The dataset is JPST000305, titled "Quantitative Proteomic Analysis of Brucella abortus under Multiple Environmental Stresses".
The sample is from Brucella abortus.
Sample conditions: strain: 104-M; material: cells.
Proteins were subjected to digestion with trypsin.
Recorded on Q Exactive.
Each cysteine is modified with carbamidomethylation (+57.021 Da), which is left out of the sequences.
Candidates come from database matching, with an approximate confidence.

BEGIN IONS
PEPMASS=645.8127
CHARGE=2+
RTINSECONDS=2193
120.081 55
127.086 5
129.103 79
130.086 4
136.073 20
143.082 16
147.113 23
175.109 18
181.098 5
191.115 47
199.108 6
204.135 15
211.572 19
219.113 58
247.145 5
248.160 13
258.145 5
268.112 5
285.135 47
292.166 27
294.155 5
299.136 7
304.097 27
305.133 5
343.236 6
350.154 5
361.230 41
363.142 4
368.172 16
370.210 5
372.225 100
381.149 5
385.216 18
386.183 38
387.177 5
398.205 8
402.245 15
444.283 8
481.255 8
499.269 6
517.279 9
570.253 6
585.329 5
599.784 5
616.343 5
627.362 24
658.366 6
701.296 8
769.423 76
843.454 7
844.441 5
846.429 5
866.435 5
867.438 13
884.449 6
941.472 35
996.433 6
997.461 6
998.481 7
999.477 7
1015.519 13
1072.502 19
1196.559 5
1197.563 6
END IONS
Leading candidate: FAMGDPSNVPAGK
Confidence in the match: secure, 99%
Matched intensity: 54%; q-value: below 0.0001; Taxon: Brucella abortus; Observed mass: 1289.611 Da; Stretches of unproven order: F1-A2, P6-V9, P10-A11
Marked peaks: 120.081 imm F, 129.103 y1-H2O, 130.086 y1-NH3, 147.113 y1, 191.115 a2, 204.135 y2, 219.113 b2, 258.145 y3-NH3, 299.136 int(PSN), 304.097 int(MGD), 350.154 b3, 372.225 y4, 385.216 y8 2+, 398.205 int(PSNV), 769.423 y8, 866.435 y9-H2O, 884.449 y9, 941.472 y10, 1072.502 y11